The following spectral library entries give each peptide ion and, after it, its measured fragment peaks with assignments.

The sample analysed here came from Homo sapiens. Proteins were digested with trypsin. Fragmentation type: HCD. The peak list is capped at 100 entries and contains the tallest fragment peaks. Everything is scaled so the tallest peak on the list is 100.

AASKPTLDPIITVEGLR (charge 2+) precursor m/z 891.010
110.072 1
111.269 2
111.276 1
120.081 1
129.102 55
136.076 1
143.081 2 b2
143.118 1 int GL-CO
157.098 1
158.092 1 y1-NH3
169.061 1 int EG-H2O
171.113 3 int GL
175.119 5 y1
181.097 2 int PT-H2O
185.093 1
185.165 1
187.072 1 int EG
187.144 1 int TL-CO
197.128 2 int TL-H2O
197.845 1
198.123 15 int SK-H2O
199.108 2 int PT
211.108 1
211.144 1 int PI
213.993 1
215.139 2 int TL
216.135 38 int SK
226.154 2 int KP
228.135 1
229.118 2 int LD
248.161 1
269.124 3
276.134 2
280.060 3
285.156 1
287.136 2
287.167 2
291.913 1
294.147 1
294.181 3
296.198 2 int ITV-H2O
297.155 3
309.154 1
313.023 2
314.208 5 int ITV
327.205 2 int KPT
340.199 3 b4-H2O
345.224 11 y3
382.209 2
392.076 6
395.264 2
402.971 1
409.101 7
427.219 10 int PTLD
436.260 1
445.107 3
474.265 2 y4
480.176 1
481.277 3
499.293 3
555.310 2
568.311 1
580.349 2
637.351 2 int PTLDPI
656.346 1
674.383 7 y6
712.423 3
784.422 6 b8
973.529 2
997.604 100 y9
1112.628 16 y10
1147.522 2
1225.732 3 y11
1405.813 2 y13-H2O
1423.819 48 y13
Chance of being right: 0.99

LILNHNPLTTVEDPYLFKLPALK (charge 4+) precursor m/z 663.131
101.071 5
102.055 13 imm E
104.053 5
110.071 9 imm H
115.087 9
120.081 19 imm F
129.102 28 y1-H2O
130.086 17 y1-NH3
136.075 20 imm Y
147.112 26 y1
157.133 7 int AL-CO
169.097 5 int PA
173.128 28 int TV-CO
175.105 7
175.120 8
183.149 7
185.092 16 int TT-H2O
185.128 10 int AL
199.180 100 a2
201.123 20 int TV
203.102 15 int TT
215.139 6 int LT
227.175 41 b2
229.117 11 int VE
233.128 15 int PY-CO
233.164 5
245.076 6 int ED
252.108 18 int NH
260.196 12 y2
261.122 14 int PY
267.243 5
276.170 5 int FK
282.181 8 int LPA
284.160 17
306.159 12
331.192 11
344.145 16 int VED
345.189 6
353.205 16 b6(2+)
365.191 9 int LNH
366.150 4 int NHN
374.207 9 int PYL
387.237 8
387.735 20
393.217 11 b7-NH3(2+)
401.730 13 b7(2+)
402.238 5
428.285 51 y4
435.198 7
435.762 9
444.276 35
445.193 5 int TVED
479.236 29 int LNHN
506.238 16
508.797 5 b9(2+)
510.226 5
523.361 7
541.374 16 y5
546.240 7
548.291 5
576.288 10
577.275 22
592.315 6
593.323 7
595.370 75 y10(2+)
652.882 14 y11(2+)
661.374 16
669.463 17 y6
670.442 6
678.321 27
688.376 6 b6-NH3
689.372 17
705.403 72 b6
708.397 8 y12-H2O(2+)
717.406 27 y12(2+)
762.456 11 int PYLFKL
766.936 17 y13(2+)
774.464 5 a7
790.415 5
791.408 17
802.459 9 b7
808.453 5 y21(3+)
816.533 34 y7
817.461 9 y14(2+)
817.523 8
817.963 13 y14(2+) isotope
867.986 26 y15(2+)
915.536 12 b8
920.444 14
929.618 16 y8
964.540 5 y17-NH3(2+)
967.426 6
973.058 5 y17(2+)
1043.633 5
1066.492 5
1092.686 7 y9
1097.564 5
1189.734 34 y10
1304.764 11 y11
1433.803 7 y12
Chance of being right: 0.99

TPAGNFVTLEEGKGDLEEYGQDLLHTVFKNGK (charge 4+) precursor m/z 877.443
120.080 24 imm F
129.102 100 y1-H2O
136.075 35 imm Y
141.102 30 int PA-CO
147.112 16 y1
169.096 29 int PA
171.112 95 a2
186.123 40 y2-H2O
187.143 22 int TL-CO
199.107 92 b2
201.122 16 int VT
204.133 45 y2
215.138 16 int TL
226.117 27 int PAG
234.122 15
243.107 18 int AGN
244.164 40
252.133 28 b3-H2O
259.091 17 int EE
270.143 51 b3
276.169 16 int FK
301.112 16 int GQD
301.149 15 y3-NH3
318.175 83 y3
319.139 30 int GNF
327.164 21 b4
340.160 30 int PAGN
359.154 15
362.180 20
390.175 26 int AGNF
424.178 14 b5-NH3
441.206 31 b5
446.269 42 y4
456.753 29 y8-H2O(2+)
464.175 18 int YGQD
465.758 49 y8(2+)
470.199 18
487.229 23 int PAGNF
560.280 14 a6
569.268 14
570.263 15 b6-H2O
578.844 17 y10(2+)
586.294 23 int PAGNFV
588.273 25 b6
593.337 70 y5
636.355 15 y11(2+)
659.344 13 a7
670.317 18 b7-NH3
687.341 31 b7
692.405 35 y6
728.894 21 y13(2+)
729.336 21
770.375 21 b8-H2O
784.065 15
788.388 17 b8
793.452 83 y7
802.415 14
810.425 19 y14(2+)
810.928 23 y14(2+) isotope
847.921 28
848.173 19
852.176 18 y31(4+)
852.425 29 y31(4+) isotope
852.677 46 y31(4+) 2nd isotope
866.441 15 y15-NH3(2+)
869.422 17 y23(3+)
873.685 15
874.947 22 y15(2+)
883.455 13 b9-H2O
912.504 15 y8-H2O
929.458 13
930.515 92 y8
939.468 21 y16(2+)
940.801 28 y25(3+)
944.449 16 b18(2+)
973.827 22 y26(3+)
996.513 22
1022.844 15 y27(3+)
1030.516 17 b10
1043.596 38 y9
1073.031 15 y19-H2O(2+)
1073.526 26 y19-NH3(2+)
1079.868 19 y29(3+)
1082.033 54 y19(2+)
1103.548 29 y30(3+)
1139.053 14
1156.680 16 y10
1166.082 13 y21-NH3(2+)
1174.587 23 y21(2+)
1230.603 21 y22-NH3(2+)
1239.110 13 y22(2+)
1239.615 28 y22(2+) isotope
1271.706 19 y11
1303.633 21 y23(2+)
1360.678 22
1402.192 15 y25-NH3(2+)
1410.692 20 y25(2+)
1411.201 50 y25(2+) isotope
1456.787 22 y13
1461.232 16
Chance of being right: 0.99

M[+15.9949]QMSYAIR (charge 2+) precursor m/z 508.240
110.072 3
115.087 2
116.071 2
120.081 5
129.103 2
130.032 2
133.032 2
136.076 11 imm Y
148.043 1
156.113 2
157.109 1 y1-H2O
157.134 2 int AI-CO
158.093 8 y1-NH3
159.059 2
165.070 39
167.045 2
167.082 3
175.120 42 y1
184.073 4
184.108 2
185.129 2 int AI
193.061 2
195.077 10
202.086 2
212.104 15 b2-CH4SO
219.080 3 int MS
223.109 4 int SY-CO
232.109 3
245.125 5
247.075 2
250.083 2
251.103 3 int SY
253.064 2
258.092 4 b2-H2O
259.076 11 b2-NH3
265.119 4
270.092 5
271.177 8 y2-NH3
272.173 14
276.102 22 b2
280.113 5
281.059 2
288.204 13 y2
293.114 3
296.108 2
298.087 9
308.108 4
309.091 2
322.141 8 int SYA
324.203 2
325.133 2
326.117 2
340.099 2
342.214 6 y3-NH3
343.145 12 b3-CH4SO
350.082 2
357.124 2
359.241 31 y3
364.137 3
367.109 3
375.180 2
375.684 2
377.129 1
382.143 2 int MSY
389.132 2 b3-H2O
390.118 2 b3-NH3
393.193 23
395.141 3
407.143 9 b3
425.716 2 y7-H2O(2+)
439.715 4
453.184 4 int MSYA
458.723 10
467.727 3
476.169 1 b4-H2O
476.241 5 prec-CH4SO(2+)
490.215 2
490.723 7
491.192 3
493.175 2
499.729 4 prec-NH3(2+)
505.278 3 y4-NH3
522.305 31 y4
564.213 2
591.326 4 y5-H2O
592.316 2 y5-NH3
609.338 100 y5
722.372 4 y6-H2O
723.360 4
740.379 95 y6
750.362 2
849.394 2
850.413 3
851.412 29 y7-NH3
868.436 13 y7
878.423 21
Chance of being right: 0.99